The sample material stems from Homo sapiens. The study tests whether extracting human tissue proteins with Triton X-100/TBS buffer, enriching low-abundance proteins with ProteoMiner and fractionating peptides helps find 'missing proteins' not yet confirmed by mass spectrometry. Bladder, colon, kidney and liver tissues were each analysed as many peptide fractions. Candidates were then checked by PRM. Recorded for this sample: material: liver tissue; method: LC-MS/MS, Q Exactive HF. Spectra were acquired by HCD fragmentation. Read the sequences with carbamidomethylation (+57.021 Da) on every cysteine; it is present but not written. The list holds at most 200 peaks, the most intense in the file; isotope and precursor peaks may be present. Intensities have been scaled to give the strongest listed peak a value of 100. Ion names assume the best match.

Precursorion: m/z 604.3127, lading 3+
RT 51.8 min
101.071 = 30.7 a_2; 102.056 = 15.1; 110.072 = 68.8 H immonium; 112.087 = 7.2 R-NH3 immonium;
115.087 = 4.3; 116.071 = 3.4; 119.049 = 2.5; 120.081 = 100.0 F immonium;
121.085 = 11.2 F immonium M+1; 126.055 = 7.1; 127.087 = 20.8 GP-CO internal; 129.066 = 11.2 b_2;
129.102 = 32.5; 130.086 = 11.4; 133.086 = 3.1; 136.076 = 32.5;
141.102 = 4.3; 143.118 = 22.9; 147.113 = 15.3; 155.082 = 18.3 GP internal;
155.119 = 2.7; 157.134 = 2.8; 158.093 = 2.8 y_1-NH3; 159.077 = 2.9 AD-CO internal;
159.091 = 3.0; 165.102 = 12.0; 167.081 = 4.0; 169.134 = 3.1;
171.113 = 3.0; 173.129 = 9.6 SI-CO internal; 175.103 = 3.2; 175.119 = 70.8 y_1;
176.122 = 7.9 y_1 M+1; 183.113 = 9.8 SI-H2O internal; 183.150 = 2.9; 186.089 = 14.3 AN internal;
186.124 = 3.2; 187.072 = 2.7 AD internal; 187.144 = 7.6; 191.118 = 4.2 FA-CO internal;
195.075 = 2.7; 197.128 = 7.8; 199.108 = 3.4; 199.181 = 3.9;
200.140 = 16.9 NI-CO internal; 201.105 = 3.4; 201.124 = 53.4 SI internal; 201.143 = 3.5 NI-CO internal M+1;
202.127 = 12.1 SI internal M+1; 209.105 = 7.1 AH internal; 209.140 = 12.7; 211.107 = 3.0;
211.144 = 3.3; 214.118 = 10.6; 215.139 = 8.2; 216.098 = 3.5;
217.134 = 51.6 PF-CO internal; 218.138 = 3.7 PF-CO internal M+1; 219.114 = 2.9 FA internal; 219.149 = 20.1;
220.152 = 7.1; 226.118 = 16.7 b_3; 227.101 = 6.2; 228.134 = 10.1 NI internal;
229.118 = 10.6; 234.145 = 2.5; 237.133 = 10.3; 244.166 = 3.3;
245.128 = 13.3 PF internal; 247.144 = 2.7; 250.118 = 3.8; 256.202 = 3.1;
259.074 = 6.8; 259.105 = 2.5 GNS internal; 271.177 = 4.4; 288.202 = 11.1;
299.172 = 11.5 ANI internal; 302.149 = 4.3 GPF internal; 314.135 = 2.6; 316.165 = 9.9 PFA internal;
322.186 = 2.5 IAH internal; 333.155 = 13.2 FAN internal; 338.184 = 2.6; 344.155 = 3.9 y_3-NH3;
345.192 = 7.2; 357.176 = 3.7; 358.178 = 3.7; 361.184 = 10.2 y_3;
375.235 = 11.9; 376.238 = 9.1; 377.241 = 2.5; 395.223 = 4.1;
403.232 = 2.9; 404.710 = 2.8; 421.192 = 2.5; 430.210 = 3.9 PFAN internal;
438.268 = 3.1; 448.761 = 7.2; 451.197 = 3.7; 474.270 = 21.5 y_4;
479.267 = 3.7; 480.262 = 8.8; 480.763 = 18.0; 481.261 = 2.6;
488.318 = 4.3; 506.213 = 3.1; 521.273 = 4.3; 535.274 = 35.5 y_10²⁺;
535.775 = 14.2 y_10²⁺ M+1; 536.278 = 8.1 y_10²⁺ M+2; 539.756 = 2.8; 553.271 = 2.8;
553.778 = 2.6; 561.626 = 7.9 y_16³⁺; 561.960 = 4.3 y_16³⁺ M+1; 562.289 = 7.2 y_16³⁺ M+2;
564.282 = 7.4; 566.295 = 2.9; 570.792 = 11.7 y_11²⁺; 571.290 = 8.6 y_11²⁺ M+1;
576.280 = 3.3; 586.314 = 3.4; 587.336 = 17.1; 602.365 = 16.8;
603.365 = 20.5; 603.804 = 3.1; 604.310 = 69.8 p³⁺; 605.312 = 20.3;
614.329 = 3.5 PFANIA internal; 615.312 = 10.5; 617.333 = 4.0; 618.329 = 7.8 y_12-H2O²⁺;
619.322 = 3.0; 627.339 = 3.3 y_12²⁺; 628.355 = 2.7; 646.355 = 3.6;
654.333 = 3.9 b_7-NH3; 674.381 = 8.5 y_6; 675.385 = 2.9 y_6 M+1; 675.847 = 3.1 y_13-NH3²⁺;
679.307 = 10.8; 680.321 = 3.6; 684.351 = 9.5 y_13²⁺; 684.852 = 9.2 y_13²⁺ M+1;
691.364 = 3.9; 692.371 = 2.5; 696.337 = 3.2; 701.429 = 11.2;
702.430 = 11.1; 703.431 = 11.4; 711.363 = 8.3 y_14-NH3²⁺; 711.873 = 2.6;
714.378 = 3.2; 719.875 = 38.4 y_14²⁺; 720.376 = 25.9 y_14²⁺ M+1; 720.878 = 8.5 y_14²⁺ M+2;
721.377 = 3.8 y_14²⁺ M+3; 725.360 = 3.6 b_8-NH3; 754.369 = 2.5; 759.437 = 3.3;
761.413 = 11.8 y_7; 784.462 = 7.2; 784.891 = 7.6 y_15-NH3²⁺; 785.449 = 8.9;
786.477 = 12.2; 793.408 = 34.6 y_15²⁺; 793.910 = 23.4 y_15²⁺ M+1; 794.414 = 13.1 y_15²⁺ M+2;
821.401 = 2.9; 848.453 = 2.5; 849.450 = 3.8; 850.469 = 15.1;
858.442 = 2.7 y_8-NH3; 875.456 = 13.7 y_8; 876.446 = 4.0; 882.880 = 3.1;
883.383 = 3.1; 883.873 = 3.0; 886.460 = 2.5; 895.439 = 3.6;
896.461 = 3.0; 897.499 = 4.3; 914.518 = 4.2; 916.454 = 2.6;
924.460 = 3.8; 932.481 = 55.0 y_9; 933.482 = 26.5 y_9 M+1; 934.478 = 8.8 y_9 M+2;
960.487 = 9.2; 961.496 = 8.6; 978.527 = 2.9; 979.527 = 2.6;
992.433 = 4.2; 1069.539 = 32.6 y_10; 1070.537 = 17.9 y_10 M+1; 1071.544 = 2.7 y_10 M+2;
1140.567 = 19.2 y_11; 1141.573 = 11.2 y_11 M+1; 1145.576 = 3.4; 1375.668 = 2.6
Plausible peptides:
* AGPFANIAHGNSSIIADR, probability 99%
Formula: C78H123N25O25
Monoisotopic mass: 1809.9122 Da
Precursor error: +2.2 ppm
Intensity explained: 61%
Backbone bonds with an ion: 14 of 17
Protein's organism: Homo sapiens
Neutral mass: 1809.916 Da
Order not shown by the fragments: A1-G2, S13-I14, A16-D17